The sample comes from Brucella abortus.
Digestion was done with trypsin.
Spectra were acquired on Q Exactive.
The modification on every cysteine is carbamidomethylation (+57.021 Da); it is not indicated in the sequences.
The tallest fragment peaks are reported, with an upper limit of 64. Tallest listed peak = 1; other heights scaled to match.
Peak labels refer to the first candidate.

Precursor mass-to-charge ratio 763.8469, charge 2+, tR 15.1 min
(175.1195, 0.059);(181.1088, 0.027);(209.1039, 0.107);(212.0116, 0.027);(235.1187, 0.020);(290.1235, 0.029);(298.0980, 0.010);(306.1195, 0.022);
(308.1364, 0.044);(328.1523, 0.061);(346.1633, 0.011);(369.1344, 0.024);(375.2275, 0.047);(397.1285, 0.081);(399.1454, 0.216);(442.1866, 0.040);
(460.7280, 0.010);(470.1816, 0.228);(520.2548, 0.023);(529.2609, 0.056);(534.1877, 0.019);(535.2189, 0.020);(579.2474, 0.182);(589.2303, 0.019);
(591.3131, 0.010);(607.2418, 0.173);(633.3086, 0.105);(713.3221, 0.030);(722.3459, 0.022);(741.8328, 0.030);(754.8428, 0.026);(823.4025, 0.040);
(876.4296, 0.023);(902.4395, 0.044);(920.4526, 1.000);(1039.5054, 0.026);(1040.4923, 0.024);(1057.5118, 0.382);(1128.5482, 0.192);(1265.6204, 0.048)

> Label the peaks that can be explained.
y1 (175.1195), int. HA-28 (181.1088), int. HA (209.1039), int. HP (235.1187), int. CH (298.0980), int. HAH (346.1633), int. CHA (369.1344), b3 (399.1454), a4 (442.1866), y8^2+ (460.7280), b4 (470.1816), y9-18^2+ (520.2548), y9^2+ (529.2609), a5 (579.2474), b5-18 (589.2303), y5 (591.3131), b5 (607.2418), y11^2+ (633.3086), y12^2+ (713.3221), y6 (722.3459), p-18^2+ (754.8428), y7 (823.4025), y8-18 (902.4395), y8 (920.4526), y9-18 (1039.5054), y9-17 (1040.4923), y9 (1057.5118), y10 (1128.5482), y11 (1265.6204)

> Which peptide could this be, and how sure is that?
TCHAHPTMSETVR (secure)